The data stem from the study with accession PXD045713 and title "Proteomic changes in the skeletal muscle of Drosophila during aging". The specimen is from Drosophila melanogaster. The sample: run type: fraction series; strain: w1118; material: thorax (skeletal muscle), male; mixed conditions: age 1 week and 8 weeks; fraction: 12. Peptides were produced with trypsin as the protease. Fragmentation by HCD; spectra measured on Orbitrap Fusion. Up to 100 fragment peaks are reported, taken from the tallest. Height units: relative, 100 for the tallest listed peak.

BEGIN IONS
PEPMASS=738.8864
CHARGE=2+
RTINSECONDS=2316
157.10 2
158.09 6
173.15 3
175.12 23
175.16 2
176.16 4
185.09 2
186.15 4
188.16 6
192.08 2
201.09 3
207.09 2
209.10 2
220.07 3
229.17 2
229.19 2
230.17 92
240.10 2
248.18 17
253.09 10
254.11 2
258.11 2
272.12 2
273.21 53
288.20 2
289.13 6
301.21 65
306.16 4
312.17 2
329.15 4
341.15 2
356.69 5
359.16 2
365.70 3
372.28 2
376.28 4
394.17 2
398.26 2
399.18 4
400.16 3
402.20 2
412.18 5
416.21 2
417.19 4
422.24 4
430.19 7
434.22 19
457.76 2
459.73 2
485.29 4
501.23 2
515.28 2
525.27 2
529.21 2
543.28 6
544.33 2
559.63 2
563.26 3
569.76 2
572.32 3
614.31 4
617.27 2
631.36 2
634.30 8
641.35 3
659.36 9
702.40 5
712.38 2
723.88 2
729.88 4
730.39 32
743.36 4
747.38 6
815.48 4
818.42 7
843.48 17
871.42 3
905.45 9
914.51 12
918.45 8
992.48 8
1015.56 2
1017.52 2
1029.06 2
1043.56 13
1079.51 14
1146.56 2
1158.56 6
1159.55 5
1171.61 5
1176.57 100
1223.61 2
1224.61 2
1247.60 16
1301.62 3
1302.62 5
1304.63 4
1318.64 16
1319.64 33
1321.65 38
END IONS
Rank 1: (+229.16)-APSSSAIAEQMR
Confidence: 99%
Monoisotopic mass: 1475.7605 Da
Matched intensity: 70%
Backbone bonds with an ion: 11 of 11
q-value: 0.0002
Observed mass: 1475.758 Da
Peak annotations:
internal PS-CO: 157.10
y1-NH3+: 158.09
y1+: 175.12
internal PS: 185.09
internal AE: 201.09
cleaved tag: 230.17
internal EQ-H2O: 240.10
internal PSS-H2O: 254.11
internal EQ: 258.11
internal PSS: 272.12
a1+: 273.21
y2-NH3+: 289.13
b1+: 301.21
y2+: 306.16
internal AEQ: 329.15
internal PSSS: 359.16
b2+: 398.26
y3-H2O+: 416.21
y3-NH3+: 417.19
internal PSSSA: 430.19
y3+: 434.22
b3+: 485.29
internal PSSSAI: 543.28
a4+: 544.33
y4+: 563.26
b4+: 572.32
y5-NH3+: 617.27
a5+: 631.36
y5+: 634.30
b5-H2O+: 641.35
b5+: 659.36
a6+: 702.40
b6-H2O+: 712.38
prec-H2O++: 729.88
b6+: 730.39
y6+: 747.38
a7+: 815.48
y7+: 818.42
b7+: 843.48
y8+: 905.45
b8+: 914.51
y9+: 992.48
a9+: 1015.56
b9+: 1043.56
y10+: 1079.51
y11-H2O+: 1158.56
y11-NH3+: 1159.55
b10+: 1171.61
y11+: 1176.57